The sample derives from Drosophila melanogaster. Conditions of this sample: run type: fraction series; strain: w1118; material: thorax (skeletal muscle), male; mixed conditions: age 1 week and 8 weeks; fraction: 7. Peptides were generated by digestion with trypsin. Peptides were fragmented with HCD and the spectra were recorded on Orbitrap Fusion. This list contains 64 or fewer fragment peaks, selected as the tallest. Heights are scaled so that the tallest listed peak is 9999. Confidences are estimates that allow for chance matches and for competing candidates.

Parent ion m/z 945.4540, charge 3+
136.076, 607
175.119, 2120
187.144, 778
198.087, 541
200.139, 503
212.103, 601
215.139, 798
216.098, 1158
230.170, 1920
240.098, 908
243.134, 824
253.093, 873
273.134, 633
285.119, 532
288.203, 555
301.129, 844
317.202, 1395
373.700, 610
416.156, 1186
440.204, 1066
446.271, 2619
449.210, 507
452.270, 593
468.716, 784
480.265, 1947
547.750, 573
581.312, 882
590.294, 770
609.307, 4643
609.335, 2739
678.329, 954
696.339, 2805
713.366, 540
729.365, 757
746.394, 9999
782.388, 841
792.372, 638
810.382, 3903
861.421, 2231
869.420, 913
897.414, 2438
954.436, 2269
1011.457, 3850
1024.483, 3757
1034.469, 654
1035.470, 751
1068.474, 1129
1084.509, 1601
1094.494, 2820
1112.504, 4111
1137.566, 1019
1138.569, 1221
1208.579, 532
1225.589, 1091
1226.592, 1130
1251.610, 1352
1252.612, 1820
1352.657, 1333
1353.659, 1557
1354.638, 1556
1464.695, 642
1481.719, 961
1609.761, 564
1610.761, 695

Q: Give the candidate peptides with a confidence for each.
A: [TMT6plex]-SYESNSGGTLEQTNIYDHYGTLR
Confidence: secure, 99%

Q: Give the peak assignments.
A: 746.394 y6 | 609.307 b3 | 1112.504 b9 | 810.382 b5 | 1011.457 b8 | 1024.483 y8 | 1094.494 b9-H2O | 696.339 b4 | 609.335 y5 | 446.271 y4 | 897.414 b6 | 954.436 b7 | 861.421 y7 | 175.119 y1 | 480.265 b2 | 230.170 intact tag | 1252.612 y10 13C | 1084.509 a9 | 1353.659 y11 13C | 1354.638 b11 | 317.202 b1 | 1251.610 y10 | 1352.657 y11 | 1138.569 y9 13C | 416.156 int YDH | 216.098 int TN | 1226.592 b10 13C | 1225.589 b10 | 1137.566 y9 | 678.329 b4-H2O | 869.420 a6 | 581.312 a3 | 253.093 int DH | 301.129 int HY | 782.388 a5 | 243.134 int LE | 215.139 int TL | 187.144 int TL-CO | 729.365 y6-NH3 | 1610.761 y13 13C | 792.372 b5-H2O | 273.134 int HY-CO | 373.700 y6²⁺ | 136.076 imm Y | 452.270 a2 | 1609.761 y13 | 288.203 y2 | 198.087 int TN-H2O

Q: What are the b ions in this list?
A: b1, b2, b3, b4, b5, b6, b7, b8, b9, b10 and b11.